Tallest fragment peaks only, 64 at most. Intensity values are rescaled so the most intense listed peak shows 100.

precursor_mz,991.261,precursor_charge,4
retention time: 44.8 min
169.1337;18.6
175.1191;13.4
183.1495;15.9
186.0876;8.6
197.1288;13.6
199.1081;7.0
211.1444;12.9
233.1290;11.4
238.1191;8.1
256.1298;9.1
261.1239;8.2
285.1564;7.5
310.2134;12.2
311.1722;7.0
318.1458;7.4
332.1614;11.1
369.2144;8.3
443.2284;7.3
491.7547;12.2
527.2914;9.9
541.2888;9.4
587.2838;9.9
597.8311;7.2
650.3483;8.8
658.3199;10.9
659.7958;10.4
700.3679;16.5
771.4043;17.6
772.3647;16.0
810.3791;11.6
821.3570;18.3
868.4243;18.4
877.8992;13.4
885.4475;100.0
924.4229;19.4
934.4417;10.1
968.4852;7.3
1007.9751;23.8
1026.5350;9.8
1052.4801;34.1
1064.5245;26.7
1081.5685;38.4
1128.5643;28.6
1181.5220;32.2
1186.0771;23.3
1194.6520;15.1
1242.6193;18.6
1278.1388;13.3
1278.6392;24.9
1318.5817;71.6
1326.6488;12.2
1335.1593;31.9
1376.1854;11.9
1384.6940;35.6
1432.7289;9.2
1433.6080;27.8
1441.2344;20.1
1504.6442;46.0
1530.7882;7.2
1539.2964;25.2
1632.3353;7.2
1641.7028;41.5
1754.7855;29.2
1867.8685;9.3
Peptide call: LPTGPYAANPVIVNALDKLFILHADHEQNC(+57.02)STSTVR
Chance of being right: 90%
Lower-ranked matches: PLTGPYAANPVIVNALDKLFILHADHEQNC(+57.02)STSTVR, 5%
Mods: carbamidomethylation on C30
Molecular formula: C175H277N49O54S
Theoretical neutral mass: 3961.0156 Da
Intensity explained: 93%
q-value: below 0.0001
Assignments for the leading candidate:
169.1337;18.6 "int PV-CO"
175.1191;13.4 "y_1+"
183.1495;15.9 "a_2+"
186.0876;8.6 "int AN"
197.1288;13.6 "int PV"
199.1081;7.0 "int PT"
211.1444;12.9 "b_2+"
233.1290;11.4 "int PY-CO"
238.1191;8.1 "int PTG-H2O"
256.1298;9.1 "int PTG"
261.1239;8.2 "int PY"
285.1564;7.5 "int VNA"
310.2134;12.2 "int PVI"
311.1722;7.0 "int NPV"
318.1458;7.4 "int GPY"
332.1614;11.1 "int PYA"
369.2144;8.3 "b_4+"
443.2284;7.3 "unknown"
491.7547;12.2 "unknown"
527.2914;9.9 "unknown"
541.2888;9.4 "unknown"
587.2838;9.9 "int PTGPYA"
597.8311;7.2 "unknown"
650.3483;8.8 "y_6+"
658.3199;10.9 "unknown"
659.7958;10.4 "y_11++"
700.3679;16.5 "b_7+"
771.4043;17.6 "b_8+"
772.3647;16.0 "unknown"
810.3791;11.6 "y_7+"
821.3570;18.3 "y_14++"
868.4243;18.4 "b_9-NH3+"
877.8992;13.4 "y_15++"
885.4475;100.0 "b_9+"
924.4229;19.4 "y_8+"
934.4417;10.1 "y_16++"
968.4852;7.3 "unknown"
1007.9751;23.8 "y_17++"
1026.5350;9.8 "y_27+++"
1052.4801;34.1 "y_9+"
1064.5245;26.7 "y_18++"
1081.5685;38.4 "b_11+"
1128.5643;28.6 "y_19++"
1181.5220;32.2 "y_10+"
1186.0771;23.3 "y_20++"
1194.6520;15.1 "b_12+"
1242.6193;18.6 "y_21++"
1278.1388;13.3 "y_22++"
1278.6392;24.9 "y_22++ 13C"
1318.5817;71.6 "y_11+"
1326.6488;12.2 "y_23-NH3++"
1335.1593;31.9 "y_23++"
1376.1854;11.9 "y_24-NH3++"
1384.6940;35.6 "y_24++"
1432.7289;9.2 "y_25-NH3++"
1433.6080;27.8 "y_12+"
1441.2344;20.1 "y_25++"
1504.6442;46.0 "y_13+"
1530.7882;7.2 "y_27-NH3++"
1539.2964;25.2 "y_27++"
1632.3353;7.2 "unknown"
1641.7028;41.5 "y_14+"
1754.7855;29.2 "y_15+"
1867.8685;9.3 "y_16+"

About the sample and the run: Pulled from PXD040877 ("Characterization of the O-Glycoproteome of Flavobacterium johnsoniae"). The analysed material came from Flavobacterium johnsoniae UW101. Sample conditions: strain: UW101; extract: SDS-PAGE gel bands, trypsin digest. The proteins underwent trypsin digestion. Acquisition was done on Orbitrap Fusion Lumos.